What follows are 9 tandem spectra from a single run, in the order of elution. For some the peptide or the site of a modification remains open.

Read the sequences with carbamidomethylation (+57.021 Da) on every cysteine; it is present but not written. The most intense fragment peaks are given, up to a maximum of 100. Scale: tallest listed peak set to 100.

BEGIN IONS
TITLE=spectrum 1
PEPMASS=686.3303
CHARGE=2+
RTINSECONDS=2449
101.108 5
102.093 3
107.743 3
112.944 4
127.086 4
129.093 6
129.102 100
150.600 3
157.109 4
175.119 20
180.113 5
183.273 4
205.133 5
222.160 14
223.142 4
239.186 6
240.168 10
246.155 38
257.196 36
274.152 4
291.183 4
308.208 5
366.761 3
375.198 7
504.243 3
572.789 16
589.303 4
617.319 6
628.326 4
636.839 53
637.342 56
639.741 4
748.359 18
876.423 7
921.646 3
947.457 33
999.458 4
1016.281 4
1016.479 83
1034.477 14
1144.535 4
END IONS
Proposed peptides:
* KKS(+79.97)AQMLEEAR selected as M+1 - confident, 99%
Formula: C53H96N17O21PS
Fragment matches:
- a1, 101.108
- y1-H2O, 157.109
- y1, 175.119
- b2-H2O, 239.186
- b2-NH3, 240.168
- y2, 246.155
- b2, 257.196
- y3, 375.198
- y4, 504.243
- y10-H3PO4^2, 572.789
- y5, 617.319
- precursor-H3PO4^2, 636.839
- precursor-H3PO4^2 M+1, 637.342
- y6, 748.359
- y7, 876.423
- y8, 947.457
- y9-H3PO4, 1016.479

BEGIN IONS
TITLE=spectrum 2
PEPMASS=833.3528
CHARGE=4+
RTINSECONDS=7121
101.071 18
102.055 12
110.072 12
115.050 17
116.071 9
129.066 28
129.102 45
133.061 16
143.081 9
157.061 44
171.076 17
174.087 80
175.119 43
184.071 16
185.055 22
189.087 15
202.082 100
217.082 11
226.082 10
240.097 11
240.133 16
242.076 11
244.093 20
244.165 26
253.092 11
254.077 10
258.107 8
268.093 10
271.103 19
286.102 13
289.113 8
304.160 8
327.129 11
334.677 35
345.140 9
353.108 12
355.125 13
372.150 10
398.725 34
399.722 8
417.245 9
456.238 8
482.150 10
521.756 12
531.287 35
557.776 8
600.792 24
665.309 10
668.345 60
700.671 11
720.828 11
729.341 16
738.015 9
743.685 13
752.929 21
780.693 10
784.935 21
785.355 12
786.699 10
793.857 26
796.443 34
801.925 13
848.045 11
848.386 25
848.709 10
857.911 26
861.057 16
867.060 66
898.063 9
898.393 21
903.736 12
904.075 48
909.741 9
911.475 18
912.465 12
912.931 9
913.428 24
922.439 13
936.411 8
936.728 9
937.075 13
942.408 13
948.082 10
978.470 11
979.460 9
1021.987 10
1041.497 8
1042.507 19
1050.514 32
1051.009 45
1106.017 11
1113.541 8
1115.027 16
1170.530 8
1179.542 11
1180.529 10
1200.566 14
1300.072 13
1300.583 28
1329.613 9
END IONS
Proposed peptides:
* NSSTDQGS(+79.97)DEEGSLQKEQESAMDKHNLER selected as M+1 - likely, 75%
* NSST(+79.97)DQGSDEEGSLQKEQESAMDKHNLER selected as M+1 - unlikely, 10%
* NSS(+79.97)TDQGSDEEGSLQKEQESAMDKHNLER selected as M+1 - unlikely, 10%
The doubt is over which residue is modified.
Fragment matches, assuming the first:
- immonium Q, 101.071
- immonium E, 102.055
- immonium H, 110.072
- int ST-H2O, 171.076
- a2, 174.087
- y1, 175.119
- b2-H2O, 184.071
- b2-NH3, 185.055
- int ST, 189.087
- b2, 202.082
- int TD, 217.082
- int EQ-H2O, 240.097
- int DQ, 244.093
- int EQ, 258.107
- b3-H2O, 271.103
- b3, 289.113
- y2, 304.160
- int TDQ-H2O, 327.129
- y5^2, 334.677
- int TDQ, 345.140
- b4-H2O, 372.150
- y6^2, 398.725
- y3, 417.245
- y7^2, 456.238
- y8^2, 521.756
- y4, 531.287
- y10^2, 600.792
- y11^2, 665.309
- y5, 668.345
- y18^3, 700.671
- y12-NH3^2, 720.828
- y12^2, 729.341
- y19^3, 743.685
- y13-NH3^2, 785.355
- y20^3, 786.699
- y13^2, 793.857
- y6, 796.443
- y14^2, 857.911
- y7, 911.475
- y15-H2O^2, 912.931
- y15-NH3^2, 913.428
- y24^3, 942.408
- y16^2, 978.470
- y17^2, 1021.987
- y18-H2O^2, 1041.497
- y8, 1042.507
- y18^2, 1050.514
- y18^2 M+1, 1051.009
- y19-H2O^2, 1106.017
- y9, 1113.541
- y19^2, 1115.027
- y20-H2O^2, 1170.530
- y20^2, 1179.542
- y10, 1200.566
- y23-H3PO4^2, 1300.072
- y23-H3PO4^2 M+1, 1300.583
- y11, 1329.613

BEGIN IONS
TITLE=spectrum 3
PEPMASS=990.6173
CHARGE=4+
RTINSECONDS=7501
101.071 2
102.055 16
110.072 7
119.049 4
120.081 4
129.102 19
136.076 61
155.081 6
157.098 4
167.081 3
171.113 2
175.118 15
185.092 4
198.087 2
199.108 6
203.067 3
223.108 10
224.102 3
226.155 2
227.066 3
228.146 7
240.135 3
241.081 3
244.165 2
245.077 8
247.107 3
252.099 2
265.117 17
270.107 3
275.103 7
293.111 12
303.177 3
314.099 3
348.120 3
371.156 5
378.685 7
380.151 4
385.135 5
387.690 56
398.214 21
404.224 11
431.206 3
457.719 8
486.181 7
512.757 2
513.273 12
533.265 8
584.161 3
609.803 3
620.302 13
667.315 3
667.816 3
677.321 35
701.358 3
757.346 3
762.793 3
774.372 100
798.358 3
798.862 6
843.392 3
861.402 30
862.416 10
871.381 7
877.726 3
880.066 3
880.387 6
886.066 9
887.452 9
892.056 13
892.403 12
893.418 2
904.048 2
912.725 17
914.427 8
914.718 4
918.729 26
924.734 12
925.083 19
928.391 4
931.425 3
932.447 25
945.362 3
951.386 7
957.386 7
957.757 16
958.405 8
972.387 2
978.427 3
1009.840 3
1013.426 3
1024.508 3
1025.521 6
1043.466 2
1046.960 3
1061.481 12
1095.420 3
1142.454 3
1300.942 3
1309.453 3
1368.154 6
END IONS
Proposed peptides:
* EYGSQEGKHDYDDS(+79.97)S(+79.97)EEQSAEDSYEASPGSETQR selected as M+2 - unlikely, 20%
* EYGS(+79.97)QEGKHDYDDS(+79.97)SEEQSAEDSYEASPGSETQR selected as M+2 - unlikely, 10%
* EYGS(+79.97)QEGKHDYDDSS(+79.97)EEQSAEDSYEASPGSETQR selected as M+2 - unlikely, 10%
* EYGSQEGKHDYDDSS(+79.97)EEQS(+79.97)AEDSYEASPGSETQR selected as M+2 - unlikely, 5%
The doubt is over which residue is modified.
Fragment matches, assuming the first:
- immonium Q, 101.071
- a1, 102.055
- immonium H, 110.072
- immonium Y, 136.076
- int PG, 155.081
- int SP-CO, 157.098
- int SP-H2O, 167.081
- y1, 175.118
- int SP, 185.092
- int DS, 203.067
- int ED-H2O, 227.066
- int ED, 245.077
- a2, 265.117
- b2-H2O, 275.103
- b2, 293.111
- y2, 303.177
- int PGSE, 371.156
- y7-H2O^2, 378.685
- y7^2, 387.690
- y3, 404.224
- y8^2, 431.206
- y9-H2O^2, 457.719
- y4, 533.265
- y5, 620.302
- y6, 677.321
- y7-NH3, 757.346
- b13^2, 762.793
- y7, 774.372
- y8-H2O, 843.392
- y8, 861.402
- y9-H2O, 914.427
- y9, 932.447
- b17-H3PO4^2, 1009.840
- y10-H2O, 1043.466
- y10, 1061.481

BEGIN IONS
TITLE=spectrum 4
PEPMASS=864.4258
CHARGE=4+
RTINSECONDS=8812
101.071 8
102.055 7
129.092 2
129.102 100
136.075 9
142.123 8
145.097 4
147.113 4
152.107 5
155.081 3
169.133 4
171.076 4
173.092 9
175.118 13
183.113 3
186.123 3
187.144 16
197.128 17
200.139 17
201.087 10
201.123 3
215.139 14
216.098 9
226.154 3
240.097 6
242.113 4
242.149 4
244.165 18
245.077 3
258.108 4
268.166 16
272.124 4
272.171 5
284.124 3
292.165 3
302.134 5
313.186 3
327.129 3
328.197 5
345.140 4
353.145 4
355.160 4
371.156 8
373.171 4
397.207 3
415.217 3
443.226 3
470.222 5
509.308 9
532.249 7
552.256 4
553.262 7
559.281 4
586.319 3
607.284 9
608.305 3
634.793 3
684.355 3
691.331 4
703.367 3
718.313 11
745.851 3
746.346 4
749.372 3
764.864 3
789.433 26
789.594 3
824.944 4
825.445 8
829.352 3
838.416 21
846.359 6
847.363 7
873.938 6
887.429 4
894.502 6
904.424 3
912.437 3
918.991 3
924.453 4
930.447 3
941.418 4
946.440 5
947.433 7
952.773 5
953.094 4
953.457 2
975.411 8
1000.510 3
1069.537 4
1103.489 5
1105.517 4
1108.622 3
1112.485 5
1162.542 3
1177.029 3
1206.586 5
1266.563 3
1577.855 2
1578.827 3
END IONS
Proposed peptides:
* LTAEATGKDLSQESSSTAPGSEVTIKQEPVS(+79.97)PK selected as M+2 - probable, 90%
Formula: C142H239N38O59P
Fragment matches:
- immonium Q, 101.071
- immonium E, 102.055
- y1-H2O, 129.102
- y1, 147.113
- a2, 187.144
- b2-H2O, 197.128
- b2, 215.139
- y2-H2O, 226.154
- int PGS, 242.113
- y2, 244.165
- b3-H2O, 268.166
- int AEA, 272.124
- int TAE-H2O, 284.124
- int TAE, 302.134
- y3-H3PO4, 313.186
- int SQE-H2O, 327.129
- int SQE, 345.140
- int QEP, 355.160
- int PGSE, 371.156
- int TAEA, 373.171
- b4-H2O, 397.207
- b4, 415.217
- int PGSEV, 470.222
- y5-H3PO4, 509.308
- y15^3, 559.281
- y5, 607.284
- y6-H2O, 718.313
- y15-H3PO4^2, 789.433
- y16-H3PO4^2, 824.944
- y16-H3PO4^2 M+1, 825.445
- y15^2, 838.416
- y7-NH3, 847.363
- y16^2, 873.938
- y8-H3PO4, 894.502
- y18-H3PO4^2, 918.991
- y17^2, 924.453
- y15-H3PO4, 1577.855

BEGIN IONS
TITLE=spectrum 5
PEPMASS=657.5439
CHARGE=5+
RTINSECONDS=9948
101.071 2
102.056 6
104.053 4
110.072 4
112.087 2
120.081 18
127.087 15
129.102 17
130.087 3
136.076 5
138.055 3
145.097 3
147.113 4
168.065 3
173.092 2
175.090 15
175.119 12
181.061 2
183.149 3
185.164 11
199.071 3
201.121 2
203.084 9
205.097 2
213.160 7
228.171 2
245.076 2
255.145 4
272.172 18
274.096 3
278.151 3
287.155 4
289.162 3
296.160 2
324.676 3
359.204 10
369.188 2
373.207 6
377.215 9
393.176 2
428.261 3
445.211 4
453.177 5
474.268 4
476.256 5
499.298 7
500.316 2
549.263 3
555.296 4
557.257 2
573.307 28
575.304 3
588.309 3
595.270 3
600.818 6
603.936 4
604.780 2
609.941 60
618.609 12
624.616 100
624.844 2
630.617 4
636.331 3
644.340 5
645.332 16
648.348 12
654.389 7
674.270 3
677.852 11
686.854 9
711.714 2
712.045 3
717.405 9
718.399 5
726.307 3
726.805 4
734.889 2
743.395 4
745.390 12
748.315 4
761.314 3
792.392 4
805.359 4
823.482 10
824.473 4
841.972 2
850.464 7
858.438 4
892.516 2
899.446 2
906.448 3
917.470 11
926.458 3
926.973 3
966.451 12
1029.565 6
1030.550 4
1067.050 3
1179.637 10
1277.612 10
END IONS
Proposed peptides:
* VKKQELANSSDATLPDRPLS(+79.97)PPLTAPPTMK selected as M+1 - probable, 90%
Formula: C140H237N38O48PS
Fragment matches:
- immonium Q, 101.071
- immonium E, 102.056
- immonium M, 104.053
- immonium R-NH3, 112.087
- y1-H2O, 129.102
- y1-NH3, 130.087
- y1, 147.113
- b2, 228.171
- y2, 278.151
- y5^2, 287.155
- y7^2, 373.207
- y4, 476.256
- y5-H2O, 555.296
- y5, 573.307
- b11^2, 600.818
- b12^2, 636.331
- y6, 644.340
- b13-H2O^2, 677.852
- b13^2, 686.854
- b14-NH3^2, 734.889
- b14^2, 743.395
- y7, 745.390
- y16-H3PO4^2, 850.464
- y16^2, 899.446
- b20-H3PO4^2, 1067.050

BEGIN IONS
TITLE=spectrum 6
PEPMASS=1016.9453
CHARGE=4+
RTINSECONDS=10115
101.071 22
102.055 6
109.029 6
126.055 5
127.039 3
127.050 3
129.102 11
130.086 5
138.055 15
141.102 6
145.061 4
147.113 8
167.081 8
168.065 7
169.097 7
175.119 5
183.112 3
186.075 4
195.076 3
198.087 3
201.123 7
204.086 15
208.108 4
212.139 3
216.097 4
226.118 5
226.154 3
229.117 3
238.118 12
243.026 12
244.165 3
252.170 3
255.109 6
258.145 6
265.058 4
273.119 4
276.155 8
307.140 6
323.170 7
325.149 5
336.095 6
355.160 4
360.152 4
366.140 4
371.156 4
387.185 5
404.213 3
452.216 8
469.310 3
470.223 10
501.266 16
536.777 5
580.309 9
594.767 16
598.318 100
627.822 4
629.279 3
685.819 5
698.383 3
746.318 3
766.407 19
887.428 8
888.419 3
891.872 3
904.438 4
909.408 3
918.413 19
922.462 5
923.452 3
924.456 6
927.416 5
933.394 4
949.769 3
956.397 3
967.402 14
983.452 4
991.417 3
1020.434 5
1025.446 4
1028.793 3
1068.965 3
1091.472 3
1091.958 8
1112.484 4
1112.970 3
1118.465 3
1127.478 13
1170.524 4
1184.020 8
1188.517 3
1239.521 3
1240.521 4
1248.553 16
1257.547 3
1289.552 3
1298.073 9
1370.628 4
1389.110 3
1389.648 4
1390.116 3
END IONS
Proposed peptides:
* GSQSSDSSSSLSSHRYETPSDAIEVIS(+79.97)PASS(+79.97)PAPPQEK selected as M+2 - probable, 90%
* GSQSSDSSSSLSSHRYETPSDAIEVIS(+79.97)PAS(+79.97)SPAPPQEK selected as M+2 - unlikely, 10%
The doubt is over which residue is modified.
Formula: C162H258N46O72P2
Fragment matches, assuming the first:
- immonium Q, 101.071
- immonium E, 102.055
- b2-H2O, 127.050
- y1-H2O, 129.102
- y1-NH3, 130.086
- int PA-CO, 141.102
- b2, 145.061
- y1, 147.113
- int PA, 169.097
- int SL-H2O, 183.112
- int SQ-H2O, 198.087
- int SL, 201.123
- int SQ, 216.097
- int PQ, 226.118
- int EV, 229.117
- b3-H2O, 255.109
- y2-H2O, 258.145
- int S(+79.97)P, 265.058
- b3, 273.119
- y2, 276.155
- int PPQ, 323.170
- int S(+79.97)PA, 336.095
- int PQE, 355.160
- b4, 360.152
- int PSDA, 371.156
- y3-NH3, 387.185
- y3, 404.213
- int PPQE, 452.216
- y4, 501.266
- y5-H2O, 580.309
- y11^2, 594.767
- y5, 598.318
- y12-H3PO4^2, 629.279
- y13-H3PO4^2, 685.819
- y7, 766.407
- b17^2, 891.872
- y9-H3PO4, 922.462
- y9, 1020.434
- b20-H2O^2, 1025.446
- y10, 1091.472
- b21^2, 1091.958
- b22-H2O^2, 1118.465
- b22^2, 1127.478
- y11-H2O, 1170.524
- b23^2, 1184.020
- y11, 1188.517
- b24-H2O^2, 1239.521
- y12-H3PO4, 1257.547
- b25-NH3^2, 1289.552
- b25^2, 1298.073
- y13-H3PO4, 1370.628
- b27-H3PO4^2, 1389.110

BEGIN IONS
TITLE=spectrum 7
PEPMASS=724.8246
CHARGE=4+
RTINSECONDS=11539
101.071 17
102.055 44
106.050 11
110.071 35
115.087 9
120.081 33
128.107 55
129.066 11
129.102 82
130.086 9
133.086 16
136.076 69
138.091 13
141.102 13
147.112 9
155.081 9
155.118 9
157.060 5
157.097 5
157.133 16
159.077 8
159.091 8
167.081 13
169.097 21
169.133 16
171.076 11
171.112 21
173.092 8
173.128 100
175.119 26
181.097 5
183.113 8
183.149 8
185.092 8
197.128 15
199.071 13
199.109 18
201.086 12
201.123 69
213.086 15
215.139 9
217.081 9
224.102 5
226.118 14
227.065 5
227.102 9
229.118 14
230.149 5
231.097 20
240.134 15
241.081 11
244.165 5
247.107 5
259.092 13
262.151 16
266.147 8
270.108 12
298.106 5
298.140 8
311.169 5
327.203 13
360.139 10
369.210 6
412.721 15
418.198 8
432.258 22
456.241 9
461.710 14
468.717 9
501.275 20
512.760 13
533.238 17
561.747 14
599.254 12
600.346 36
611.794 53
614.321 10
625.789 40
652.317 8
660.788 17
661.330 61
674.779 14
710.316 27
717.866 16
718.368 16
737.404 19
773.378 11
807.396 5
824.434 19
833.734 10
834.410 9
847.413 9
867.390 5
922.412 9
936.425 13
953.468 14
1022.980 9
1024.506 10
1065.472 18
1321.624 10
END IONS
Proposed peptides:
* VTPTKESYTEEIVS(+79.97)EAESHVS(+79.97)GISR selected as M+1 - confident, 98%
Formula: C116H189N31O51P2
Fragment matches:
- immonium E, 102.055
- immonium H, 110.071
- immonium Y, 136.076
- a2, 173.128
- y1, 175.119
- b2-H2O, 183.113
- b2, 201.123
- y2, 262.151
- int PTK, 327.203
- int TEE, 360.139
- y7-H3PO4^2, 369.210
- y8-H3PO4^2, 412.721
- y7^2, 418.198
- y4, 432.258
- y8^2, 461.710
- y5-H3PO4, 501.275
- y10-H3PO4^2, 512.760
- y10^2, 561.747
- y5, 599.254
- y6-H3PO4, 600.346
- y12-H3PO4^2, 660.788
- y13-H3PO4^2, 710.316
- y7-H3PO4, 737.404
- y8-H3PO4, 824.434
- y8, 922.412
- y10-H3PO4, 1024.506

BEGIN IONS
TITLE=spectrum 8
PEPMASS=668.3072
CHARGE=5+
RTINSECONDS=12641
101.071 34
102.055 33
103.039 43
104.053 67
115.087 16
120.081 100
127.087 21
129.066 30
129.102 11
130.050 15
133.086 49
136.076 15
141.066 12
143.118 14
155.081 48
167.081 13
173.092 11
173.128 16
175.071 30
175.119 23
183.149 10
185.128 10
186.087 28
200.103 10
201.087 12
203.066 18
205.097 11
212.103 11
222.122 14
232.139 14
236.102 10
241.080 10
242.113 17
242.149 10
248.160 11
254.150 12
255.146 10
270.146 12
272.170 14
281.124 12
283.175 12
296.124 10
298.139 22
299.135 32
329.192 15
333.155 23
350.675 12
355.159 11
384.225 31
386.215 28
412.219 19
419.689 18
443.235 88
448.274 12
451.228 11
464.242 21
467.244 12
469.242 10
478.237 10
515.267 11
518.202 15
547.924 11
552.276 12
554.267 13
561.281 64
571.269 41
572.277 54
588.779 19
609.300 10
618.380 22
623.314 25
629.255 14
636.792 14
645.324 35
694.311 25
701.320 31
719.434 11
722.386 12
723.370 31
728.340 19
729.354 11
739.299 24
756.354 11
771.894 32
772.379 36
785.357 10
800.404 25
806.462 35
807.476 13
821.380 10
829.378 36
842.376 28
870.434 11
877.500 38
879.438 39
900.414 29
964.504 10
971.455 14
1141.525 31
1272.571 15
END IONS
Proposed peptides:
* DSLGDFIEHYAQLGPSS(+79.97)PEQLAAGAEEGGGPR selected as M+2 - possible, 45%
* DS(+79.97)LGDFIEHYAQLGPSSPEQLAAGAEEGGGPR selected as M+2 - unlikely, 20%
* DSLGDFIEHYAQLGPS(+79.97)SPEQLAAGAEEGGGPR selected as M+2 - unlikely, 15%
* DSLGDFIEHY(+79.97)AQLGPSSPEQLAAGAEEGGGPR selected as M+2 - unlikely, 10%
The doubt is over which residue is modified.
Fragment matches, assuming the first:
- immonium Q, 101.071
- immonium E, 102.055
- immonium F, 120.081
- immonium Y, 136.076
- a2, 175.071
- y1, 175.119
- int AAG, 200.103
- b2, 203.066
- int GGP, 212.103
- y5^2, 222.122
- int GPS, 242.113
- y2-NH3, 255.146
- y2, 272.170
- b3-H2O, 298.139
- y3, 329.192
- b4-H2O, 355.159
- int QLAA, 384.225
- y4, 386.215
- y5, 443.235
- y6-H2O, 554.267
- y6, 572.277
- y7, 701.320
- y9, 829.378
- y10, 900.414
- y11, 971.455

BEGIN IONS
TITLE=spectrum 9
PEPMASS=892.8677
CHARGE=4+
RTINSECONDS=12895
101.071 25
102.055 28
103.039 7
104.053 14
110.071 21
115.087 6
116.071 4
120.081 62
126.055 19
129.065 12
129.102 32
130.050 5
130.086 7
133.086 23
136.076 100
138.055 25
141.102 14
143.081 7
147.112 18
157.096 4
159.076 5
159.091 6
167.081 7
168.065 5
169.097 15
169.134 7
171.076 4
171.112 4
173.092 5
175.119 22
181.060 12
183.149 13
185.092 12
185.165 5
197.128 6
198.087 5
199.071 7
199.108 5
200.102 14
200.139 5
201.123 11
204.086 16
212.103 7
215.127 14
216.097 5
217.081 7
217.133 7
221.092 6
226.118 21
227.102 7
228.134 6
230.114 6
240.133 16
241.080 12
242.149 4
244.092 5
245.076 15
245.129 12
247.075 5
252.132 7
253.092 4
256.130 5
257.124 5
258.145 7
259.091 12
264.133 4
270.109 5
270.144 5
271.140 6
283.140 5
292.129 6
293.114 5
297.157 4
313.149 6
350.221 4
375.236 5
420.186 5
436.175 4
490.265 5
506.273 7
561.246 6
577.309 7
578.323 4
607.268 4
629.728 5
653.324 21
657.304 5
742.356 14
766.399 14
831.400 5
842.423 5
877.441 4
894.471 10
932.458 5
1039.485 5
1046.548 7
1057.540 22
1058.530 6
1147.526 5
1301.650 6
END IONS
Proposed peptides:
* YEEGES(+79.97)EAES(+79.97)ITSFMDVSNPFYQLYDTVR selected as M+2 - unlikely, 15%
* YEEGESEAES(+79.97)ITS(+79.97)FMDVSNPFYQLYDTVR selected as M+2 - unlikely, 15%
* YEEGESEAES(+79.97)ITSFMDVS(+79.97)NPFYQLYDTVR selected as M+2 - unlikely, 10%
* YEEGES(+79.97)EAESITS(+79.97)FMDVSNPFYQLYDTVR selected as M+2 - unlikely, 10%
The doubt is over which residue is modified.
Fragment matches, assuming the first:
- immonium Q, 101.071
- immonium E, 102.055
- immonium M, 104.053
- immonium F, 120.081
- immonium Y, 136.076
- y1, 175.119
- b2, 293.114
- y3, 375.236
- y4, 490.265
- y5, 653.324
- y6, 766.399
- y7-NH3, 877.441
- y7, 894.471
- y8, 1057.540
- y10, 1301.650

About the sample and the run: The sample was obtained from Homo sapiens. Phosphoproteomics of human multiple myeloma cell lines to study RAS-related signaling. Here two lines, MM.1S and AMO-1, are profiled in three biological replicates each, label-free. Peptides were produced with trypsin as the protease. Which instrument and fragmentation? Q Exactive Plus and HCD.